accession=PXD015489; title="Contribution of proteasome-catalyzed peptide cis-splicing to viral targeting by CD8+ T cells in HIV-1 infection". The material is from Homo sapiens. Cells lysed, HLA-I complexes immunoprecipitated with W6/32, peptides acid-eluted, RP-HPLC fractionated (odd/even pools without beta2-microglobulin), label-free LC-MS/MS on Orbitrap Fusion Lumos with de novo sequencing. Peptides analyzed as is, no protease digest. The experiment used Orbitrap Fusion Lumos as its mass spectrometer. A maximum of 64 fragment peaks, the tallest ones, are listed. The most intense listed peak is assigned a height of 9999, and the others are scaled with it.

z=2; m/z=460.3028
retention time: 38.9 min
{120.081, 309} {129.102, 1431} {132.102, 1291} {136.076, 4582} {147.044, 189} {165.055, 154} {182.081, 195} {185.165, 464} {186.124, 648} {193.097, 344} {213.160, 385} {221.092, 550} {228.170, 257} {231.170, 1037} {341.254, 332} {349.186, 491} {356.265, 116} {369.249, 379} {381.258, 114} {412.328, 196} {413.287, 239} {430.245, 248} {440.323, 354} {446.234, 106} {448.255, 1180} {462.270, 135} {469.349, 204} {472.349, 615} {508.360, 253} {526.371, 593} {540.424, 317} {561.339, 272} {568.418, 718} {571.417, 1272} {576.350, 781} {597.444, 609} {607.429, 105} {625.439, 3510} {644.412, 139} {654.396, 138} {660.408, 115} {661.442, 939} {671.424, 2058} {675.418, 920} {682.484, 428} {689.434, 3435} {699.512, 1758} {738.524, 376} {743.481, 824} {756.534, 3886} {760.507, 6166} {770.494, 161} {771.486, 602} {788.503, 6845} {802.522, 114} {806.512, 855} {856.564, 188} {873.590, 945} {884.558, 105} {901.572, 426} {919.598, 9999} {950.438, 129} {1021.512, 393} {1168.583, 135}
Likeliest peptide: YGKVKLVL (99%)
Mods: none; Chemical formula: C45H78N10O10; Calculated monoisotopic mass: 918.5902 Da; Bonds covered: 7 of 7; Protein: General transcription and DNA repair factor IIH helicase/translocase subunit XPB (ERCC3, P19447); Stretches of unproven order: none
Fragment matches:
132.102 y1
136.076 imm. Y
186.124 GK internal
193.097 a2
213.160 y2-H2O
221.092 b2
228.170 KV internal
231.170 y2
341.254 VKL internal
349.186 b3
356.265 KVK internal
413.287 GKVK internal
430.245 b4-H2O
440.323 VKLV internal
448.255 b4
469.349 KVKL internal
472.349 y4
571.417 y5
576.350 b5
661.442 a6
671.424 b6-H2O
682.484 y6-NH3
689.434 b6
699.512 y6
756.534 y7
760.507 a7
770.494 b7-H2O
788.503 b7
919.598 prec